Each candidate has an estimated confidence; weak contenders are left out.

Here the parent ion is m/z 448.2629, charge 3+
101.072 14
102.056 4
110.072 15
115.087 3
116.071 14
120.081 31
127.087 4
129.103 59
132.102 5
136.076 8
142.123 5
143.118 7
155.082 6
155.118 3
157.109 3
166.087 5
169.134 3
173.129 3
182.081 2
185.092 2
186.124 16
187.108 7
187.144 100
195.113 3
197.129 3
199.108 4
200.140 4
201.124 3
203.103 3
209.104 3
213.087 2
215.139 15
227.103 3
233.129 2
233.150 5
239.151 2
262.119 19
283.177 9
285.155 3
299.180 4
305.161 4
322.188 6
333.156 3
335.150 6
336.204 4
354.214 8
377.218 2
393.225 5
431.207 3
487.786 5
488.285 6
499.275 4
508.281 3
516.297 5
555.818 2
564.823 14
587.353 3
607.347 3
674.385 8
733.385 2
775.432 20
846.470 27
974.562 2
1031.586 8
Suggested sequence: TLPGKATSVRAEL [99%]
Mass error: +3.9 ppm
Share of listed intensity explained: 44%
Bonds covered: 9 of 12
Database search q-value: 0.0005
Measured neutral mass: 1341.767 Da
Peptide ends: one end was not made by the enzyme
Order not shown by the fragments: T1-L2, R10-E12
Peak identities:
- y1, 132.102
- y4, 488.285
- y5, 587.353
- y6, 674.385
- y7, 775.432
- y8, 846.470
- y9, 974.562
- y9^2, 487.786
- y10, 1031.586
- y10^2, 516.297
- y11^2, 564.823
- b2, 215.139
- y11-H2O^2, 555.818
- b2-H2O, 197.129
- a2, 187.144
- int. PGK, 283.177
- int. PGKA, 354.214
- imm. E, 102.056

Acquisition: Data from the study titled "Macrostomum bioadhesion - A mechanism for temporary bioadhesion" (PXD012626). The sample derives from Macrostomum lignano. Sample conditions: strain: DV1; material: tail tissue; extract: deglycosylated. The sample was digested using Lys-N. Spectra were recorded on Q Exactive using HCD fragmentation.